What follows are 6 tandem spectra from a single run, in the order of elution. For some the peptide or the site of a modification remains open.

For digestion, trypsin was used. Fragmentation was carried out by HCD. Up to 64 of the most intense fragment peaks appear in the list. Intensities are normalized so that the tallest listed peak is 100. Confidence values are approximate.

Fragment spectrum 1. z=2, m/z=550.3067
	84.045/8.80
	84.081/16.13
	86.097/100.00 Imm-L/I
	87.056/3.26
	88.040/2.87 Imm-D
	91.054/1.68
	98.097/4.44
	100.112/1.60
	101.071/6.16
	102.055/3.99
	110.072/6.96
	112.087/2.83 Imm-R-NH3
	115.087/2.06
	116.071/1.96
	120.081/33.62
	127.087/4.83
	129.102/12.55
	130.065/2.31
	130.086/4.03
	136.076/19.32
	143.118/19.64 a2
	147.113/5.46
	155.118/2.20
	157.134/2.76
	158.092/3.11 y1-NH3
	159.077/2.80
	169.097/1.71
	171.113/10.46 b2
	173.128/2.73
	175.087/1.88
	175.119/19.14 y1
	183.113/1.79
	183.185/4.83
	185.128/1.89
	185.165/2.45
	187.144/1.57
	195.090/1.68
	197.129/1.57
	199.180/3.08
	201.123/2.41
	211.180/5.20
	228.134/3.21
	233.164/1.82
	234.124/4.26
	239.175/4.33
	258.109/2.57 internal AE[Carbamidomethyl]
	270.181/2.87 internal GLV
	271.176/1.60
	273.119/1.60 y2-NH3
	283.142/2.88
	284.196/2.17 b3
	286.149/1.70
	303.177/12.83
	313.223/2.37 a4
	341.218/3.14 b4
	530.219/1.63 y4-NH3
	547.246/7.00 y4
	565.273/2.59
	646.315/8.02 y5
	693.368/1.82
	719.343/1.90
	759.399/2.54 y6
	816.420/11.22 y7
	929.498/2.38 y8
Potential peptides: {"GIIGLVAE[Carbamidomethyl]DR": "more likely than not, 65%", "GIIGLVAED[Carbamidomethyl]R": "less likely, 5%"}
These differ only in where the modification sits.

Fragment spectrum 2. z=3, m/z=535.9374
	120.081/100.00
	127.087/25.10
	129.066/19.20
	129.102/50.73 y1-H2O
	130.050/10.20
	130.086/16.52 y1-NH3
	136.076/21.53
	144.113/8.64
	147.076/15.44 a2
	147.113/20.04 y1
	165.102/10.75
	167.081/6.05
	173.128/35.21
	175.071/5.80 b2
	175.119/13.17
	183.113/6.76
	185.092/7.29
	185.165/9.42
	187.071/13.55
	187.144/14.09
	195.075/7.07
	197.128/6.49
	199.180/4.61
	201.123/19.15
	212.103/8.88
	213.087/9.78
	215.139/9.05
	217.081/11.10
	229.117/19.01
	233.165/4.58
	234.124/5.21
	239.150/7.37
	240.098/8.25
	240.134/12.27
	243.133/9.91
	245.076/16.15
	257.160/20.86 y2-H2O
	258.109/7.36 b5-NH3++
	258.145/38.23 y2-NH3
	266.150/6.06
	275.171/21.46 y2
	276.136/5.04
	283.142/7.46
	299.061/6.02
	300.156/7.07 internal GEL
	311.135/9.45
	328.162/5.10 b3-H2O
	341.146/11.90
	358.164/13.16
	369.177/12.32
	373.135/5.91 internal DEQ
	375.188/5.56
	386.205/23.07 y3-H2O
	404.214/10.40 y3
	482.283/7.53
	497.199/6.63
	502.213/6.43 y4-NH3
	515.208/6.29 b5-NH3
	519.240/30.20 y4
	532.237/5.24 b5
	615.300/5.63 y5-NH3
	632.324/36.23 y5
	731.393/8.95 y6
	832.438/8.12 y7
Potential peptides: {"SSK[Carbamyl]GELETVLDEQK": "highly likely, 85%"}

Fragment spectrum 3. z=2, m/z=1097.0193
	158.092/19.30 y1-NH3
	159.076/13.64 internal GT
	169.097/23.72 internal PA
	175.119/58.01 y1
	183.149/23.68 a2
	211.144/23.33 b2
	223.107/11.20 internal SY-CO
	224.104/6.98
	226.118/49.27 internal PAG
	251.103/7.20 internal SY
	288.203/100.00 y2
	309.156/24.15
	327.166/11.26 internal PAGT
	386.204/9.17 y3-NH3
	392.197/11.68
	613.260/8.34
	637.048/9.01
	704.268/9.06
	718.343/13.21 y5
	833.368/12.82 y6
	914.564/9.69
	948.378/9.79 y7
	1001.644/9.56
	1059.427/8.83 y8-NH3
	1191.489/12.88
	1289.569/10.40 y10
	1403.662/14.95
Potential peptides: {"IPAGTTSYLVNQDDEE[Carbamidomethyl]DLR": "less likely, 10%", "IPAGTTSYLVNQDDE[Carbamidomethyl]EDLR": "less likely, 10%", "LPAGTTSYLVNQDDE[Carbamidomethyl]EDLR": "less likely, 10%", "IPAGTTSYLVNQDDEED[Carbamidomethyl]LR": "less likely, 5%"}

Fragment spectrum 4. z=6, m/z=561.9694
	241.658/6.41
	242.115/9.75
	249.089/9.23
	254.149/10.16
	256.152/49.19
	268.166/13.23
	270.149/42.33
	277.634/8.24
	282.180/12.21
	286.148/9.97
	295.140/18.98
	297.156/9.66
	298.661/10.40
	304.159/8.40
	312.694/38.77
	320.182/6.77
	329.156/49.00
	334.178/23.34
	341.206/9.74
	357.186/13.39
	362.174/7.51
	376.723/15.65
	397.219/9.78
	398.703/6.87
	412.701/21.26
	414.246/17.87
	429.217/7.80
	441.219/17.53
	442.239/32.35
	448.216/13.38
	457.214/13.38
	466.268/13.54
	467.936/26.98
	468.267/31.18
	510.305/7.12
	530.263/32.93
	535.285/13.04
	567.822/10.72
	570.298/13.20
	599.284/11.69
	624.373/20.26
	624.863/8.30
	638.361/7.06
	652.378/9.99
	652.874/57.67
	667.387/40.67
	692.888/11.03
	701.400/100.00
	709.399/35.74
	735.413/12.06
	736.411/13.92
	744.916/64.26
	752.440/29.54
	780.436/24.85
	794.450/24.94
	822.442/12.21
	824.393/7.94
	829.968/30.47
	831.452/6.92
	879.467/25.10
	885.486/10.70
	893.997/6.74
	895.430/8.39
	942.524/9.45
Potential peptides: unidentified

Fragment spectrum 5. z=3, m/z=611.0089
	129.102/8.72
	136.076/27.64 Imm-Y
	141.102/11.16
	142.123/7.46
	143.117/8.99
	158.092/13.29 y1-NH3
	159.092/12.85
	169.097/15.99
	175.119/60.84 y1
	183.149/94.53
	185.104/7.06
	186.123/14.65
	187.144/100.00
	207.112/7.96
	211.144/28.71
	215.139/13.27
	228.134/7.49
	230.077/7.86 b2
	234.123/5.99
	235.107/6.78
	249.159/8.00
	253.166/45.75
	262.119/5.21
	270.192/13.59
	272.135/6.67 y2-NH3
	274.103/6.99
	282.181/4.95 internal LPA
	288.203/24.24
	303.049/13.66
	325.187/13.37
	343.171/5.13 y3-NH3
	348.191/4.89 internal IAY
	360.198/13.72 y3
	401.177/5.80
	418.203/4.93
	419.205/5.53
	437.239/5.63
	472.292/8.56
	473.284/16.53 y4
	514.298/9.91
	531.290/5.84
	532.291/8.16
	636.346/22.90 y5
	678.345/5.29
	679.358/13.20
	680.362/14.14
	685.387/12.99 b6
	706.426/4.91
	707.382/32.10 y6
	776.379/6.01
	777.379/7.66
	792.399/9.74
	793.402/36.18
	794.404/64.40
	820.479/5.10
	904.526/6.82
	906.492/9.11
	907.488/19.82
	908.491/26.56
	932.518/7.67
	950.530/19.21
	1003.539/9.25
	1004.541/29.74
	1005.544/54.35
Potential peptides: {"[Carbamidomethyl]-GDTIKLPAGTIAYLANR": "about even, 45%", "GDTIK[Carbamidomethyl]LPAGTIAYLANR": "less likely, 20%"}
These differ only in where the modification sits.

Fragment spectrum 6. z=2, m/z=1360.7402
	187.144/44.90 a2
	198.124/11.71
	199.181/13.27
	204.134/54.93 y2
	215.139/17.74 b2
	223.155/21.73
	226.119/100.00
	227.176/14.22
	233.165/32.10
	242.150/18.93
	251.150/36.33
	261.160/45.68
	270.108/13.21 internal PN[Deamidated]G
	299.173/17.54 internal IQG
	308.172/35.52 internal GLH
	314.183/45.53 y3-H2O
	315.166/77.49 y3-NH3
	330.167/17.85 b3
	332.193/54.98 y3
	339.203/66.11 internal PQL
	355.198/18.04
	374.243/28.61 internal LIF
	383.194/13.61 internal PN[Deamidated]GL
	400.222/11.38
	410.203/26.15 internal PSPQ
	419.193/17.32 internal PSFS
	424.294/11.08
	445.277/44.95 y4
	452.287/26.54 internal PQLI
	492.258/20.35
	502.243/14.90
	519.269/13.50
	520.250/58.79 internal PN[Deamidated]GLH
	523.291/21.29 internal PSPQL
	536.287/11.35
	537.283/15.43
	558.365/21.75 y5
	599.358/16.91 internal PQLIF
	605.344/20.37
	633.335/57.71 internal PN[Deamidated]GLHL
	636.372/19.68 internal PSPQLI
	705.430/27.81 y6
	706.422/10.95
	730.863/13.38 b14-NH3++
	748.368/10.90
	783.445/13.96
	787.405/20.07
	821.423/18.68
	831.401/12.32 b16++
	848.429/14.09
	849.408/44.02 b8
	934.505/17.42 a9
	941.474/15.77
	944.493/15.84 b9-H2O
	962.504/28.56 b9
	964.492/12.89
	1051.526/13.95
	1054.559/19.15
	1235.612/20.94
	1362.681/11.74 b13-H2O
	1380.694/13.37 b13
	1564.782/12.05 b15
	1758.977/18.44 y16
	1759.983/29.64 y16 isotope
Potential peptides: {"TIDPN[Deamidated]GLHLPSFSPSPQLIFIIQGK": "highly likely, 85%"}